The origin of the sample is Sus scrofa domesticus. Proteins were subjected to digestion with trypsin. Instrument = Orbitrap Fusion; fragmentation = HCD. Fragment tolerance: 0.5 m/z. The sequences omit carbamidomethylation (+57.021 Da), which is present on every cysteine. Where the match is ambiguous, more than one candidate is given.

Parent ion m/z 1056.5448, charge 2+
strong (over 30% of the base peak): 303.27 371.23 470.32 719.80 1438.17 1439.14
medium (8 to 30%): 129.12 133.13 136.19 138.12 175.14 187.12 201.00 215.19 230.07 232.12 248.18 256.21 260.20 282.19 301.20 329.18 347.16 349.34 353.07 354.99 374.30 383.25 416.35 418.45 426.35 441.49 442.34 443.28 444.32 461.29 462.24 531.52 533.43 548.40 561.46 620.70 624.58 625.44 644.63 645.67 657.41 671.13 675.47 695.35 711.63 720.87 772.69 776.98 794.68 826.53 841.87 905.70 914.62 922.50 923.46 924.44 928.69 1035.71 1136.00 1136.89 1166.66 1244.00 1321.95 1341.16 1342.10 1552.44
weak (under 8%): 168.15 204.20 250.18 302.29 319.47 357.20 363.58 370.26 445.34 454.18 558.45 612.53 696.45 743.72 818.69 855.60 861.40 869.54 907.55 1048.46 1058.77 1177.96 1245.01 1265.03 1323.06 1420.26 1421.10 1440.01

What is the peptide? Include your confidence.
{"DVSCVNPPSVENAVILDKR": "confident"}

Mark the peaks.
175.14  y1
187.12  a2
215.19  b2
303.27  y2
418.45  y3
444.32  b4-18
445.34  b4-18 13C
462.24  b4
531.52  y4
533.43  a5
561.46  b5
644.63  y5
657.41  b6-18
671.13  y12(2+)
675.47  b6
719.80  y13(2+)
743.72  y6
772.69  b7
869.54  b8
928.69  y8
1166.66  b11-18
1244.00  y11
1245.01  y11 13C
1438.17  y13
1439.14  y13 13C

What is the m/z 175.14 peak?
At m/z 175.14: y1, corresponding to the last residue (R), charge 1+.